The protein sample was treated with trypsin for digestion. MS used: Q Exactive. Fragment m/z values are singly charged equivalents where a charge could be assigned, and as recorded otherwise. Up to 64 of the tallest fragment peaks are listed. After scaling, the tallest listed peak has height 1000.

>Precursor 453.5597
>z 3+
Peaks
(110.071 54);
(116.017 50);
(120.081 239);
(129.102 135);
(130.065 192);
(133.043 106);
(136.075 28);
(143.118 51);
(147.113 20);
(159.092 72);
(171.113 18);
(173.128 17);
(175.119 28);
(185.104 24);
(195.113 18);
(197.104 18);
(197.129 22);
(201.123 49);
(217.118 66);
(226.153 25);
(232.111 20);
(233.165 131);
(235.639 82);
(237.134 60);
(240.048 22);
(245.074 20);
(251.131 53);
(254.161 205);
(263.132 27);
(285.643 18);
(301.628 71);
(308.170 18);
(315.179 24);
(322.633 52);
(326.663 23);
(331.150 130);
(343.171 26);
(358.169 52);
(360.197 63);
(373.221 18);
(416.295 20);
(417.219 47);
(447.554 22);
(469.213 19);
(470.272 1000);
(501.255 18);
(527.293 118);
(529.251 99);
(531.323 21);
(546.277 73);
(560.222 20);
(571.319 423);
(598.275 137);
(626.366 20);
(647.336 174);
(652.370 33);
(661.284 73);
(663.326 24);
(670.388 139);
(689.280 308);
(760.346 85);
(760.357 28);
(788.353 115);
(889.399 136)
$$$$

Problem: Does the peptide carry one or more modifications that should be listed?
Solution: Yep: carbamidomethylation on C5.

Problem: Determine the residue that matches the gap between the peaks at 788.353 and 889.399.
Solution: Gap of 101.046 observed, consistent with residue mass 101.048 for threonine (T).

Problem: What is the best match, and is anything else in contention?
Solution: GREWC(+57.02)VTPRPT (0.99)

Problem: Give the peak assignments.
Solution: y4 = 470.272 | y5 = 571.319 | b5 = 689.280 | int(PR) = 254.161 | y6 = 670.388 | b7 = 889.399 | b6 = 788.353 | Imm-C(cam) = 133.043 | b4 = 529.251 | y4 2+ = 235.639 | a5 = 661.284 | Imm-W = 159.092 | y2 = 217.118 | int(VT) = 201.123 | a6 = 760.357 | b3 = 343.171 | a3 = 315.179 | precursor-H2O 3+ = 447.554 | a4 = 501.255 | b2-NH3 = 197.104 | y3 = 373.221 | int(VT-CO) = 173.128

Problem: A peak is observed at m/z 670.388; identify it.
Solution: At m/z 670.388: y6, corresponding to the last 6 residues (VTPRPT), charge 1+.

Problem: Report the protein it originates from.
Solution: Kazal-like domain-containing protein (NEMVEDRAFT_v1g205537, A7S1Y8), residues 402 to 412.